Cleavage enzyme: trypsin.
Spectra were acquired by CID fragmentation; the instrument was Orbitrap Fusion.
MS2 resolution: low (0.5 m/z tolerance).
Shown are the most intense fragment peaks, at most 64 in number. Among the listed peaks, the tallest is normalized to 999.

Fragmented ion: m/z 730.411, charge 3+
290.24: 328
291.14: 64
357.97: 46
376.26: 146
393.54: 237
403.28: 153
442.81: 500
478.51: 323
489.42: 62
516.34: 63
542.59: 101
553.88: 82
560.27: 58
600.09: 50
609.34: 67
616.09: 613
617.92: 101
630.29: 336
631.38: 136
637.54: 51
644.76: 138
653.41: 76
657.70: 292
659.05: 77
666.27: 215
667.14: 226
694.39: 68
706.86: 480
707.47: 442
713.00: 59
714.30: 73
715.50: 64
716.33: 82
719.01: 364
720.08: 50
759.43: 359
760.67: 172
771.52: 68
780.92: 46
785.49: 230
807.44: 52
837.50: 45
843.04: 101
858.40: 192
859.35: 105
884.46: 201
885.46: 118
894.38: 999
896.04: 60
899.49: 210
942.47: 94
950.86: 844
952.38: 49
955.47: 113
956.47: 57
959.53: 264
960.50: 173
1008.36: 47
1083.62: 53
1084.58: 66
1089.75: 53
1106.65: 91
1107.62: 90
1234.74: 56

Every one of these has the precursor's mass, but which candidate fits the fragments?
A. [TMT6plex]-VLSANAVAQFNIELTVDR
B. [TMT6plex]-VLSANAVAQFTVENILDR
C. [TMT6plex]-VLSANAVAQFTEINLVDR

Candidate B.

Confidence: 0.99
Ion assignments: 894.38 (b15++), 950.86 (b16++), 616.09 (b10++), 442.81 (b7++), 706.86 (b12-H2O++), 759.43 (y6), 630.29 (y5), 290.24 (y2), 478.51 (b8++), 959.53 (y8), 393.54 (b6++), 785.49 (b6), 666.27 (b11++), 884.46 (b7), 858.40 (y7), 960.50 (y8 isotope), 403.28 (y3), 631.38 (y5 isotope), 885.46 (b7 isotope), 955.47 (b8), 859.35 (y7 isotope), 617.92 (y10++), 542.59 (b9++), 942.47 (y8-NH3), 1106.65 (y9), 553.88 (y9++), 716.33 (b12++), 653.41 (y11++), 714.30 (b5), 771.52 (b13-H2O++), 516.34 (y4), 956.47 (b8 isotope), 1234.74 (y10), 1083.62 (b9), 1008.36 (b17++), 837.50 (b14++)